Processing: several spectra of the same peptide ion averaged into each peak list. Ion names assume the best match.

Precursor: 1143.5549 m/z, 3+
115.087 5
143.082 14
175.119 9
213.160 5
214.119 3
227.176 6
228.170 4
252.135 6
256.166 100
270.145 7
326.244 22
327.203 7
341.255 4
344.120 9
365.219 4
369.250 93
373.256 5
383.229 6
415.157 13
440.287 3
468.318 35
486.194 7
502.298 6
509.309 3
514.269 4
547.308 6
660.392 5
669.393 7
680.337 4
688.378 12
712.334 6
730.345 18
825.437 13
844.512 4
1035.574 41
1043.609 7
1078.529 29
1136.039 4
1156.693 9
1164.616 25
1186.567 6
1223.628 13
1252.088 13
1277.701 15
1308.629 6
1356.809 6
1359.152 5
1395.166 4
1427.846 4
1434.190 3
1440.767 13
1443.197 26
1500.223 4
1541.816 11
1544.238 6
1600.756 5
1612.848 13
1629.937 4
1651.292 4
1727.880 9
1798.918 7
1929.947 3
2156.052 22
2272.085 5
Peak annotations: 1035.574 y8; 1078.529 y18^2; 1164.616 y9; 2156.052 y18; 1277.701 y10; 1440.767 y11; 1612.848 y13; 1252.088 y21^2; 825.437 y6; 688.378 y5; 1541.816 y12; 1727.880 y14; 175.119 y1; 1798.918 y15; 327.203 b3; 1308.629 y22^2; 502.298 y4; 1186.567 y20^2; 1359.152 y23^2; 213.160 b2; 373.256 y3; 1136.039 y19^2; 514.269 WEVV internal; 1929.947 y16
Peptide call: LVNSNP[+15.9949]ATIMTDPEMADATYIEPIHWEVVR (strong)
Calculated monoisotopic mass: 3427.6428 Da
Cleavages seen: 22 of 29

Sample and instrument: Species of origin: Escherichia coli. The peptide ions were fragmented by HCD.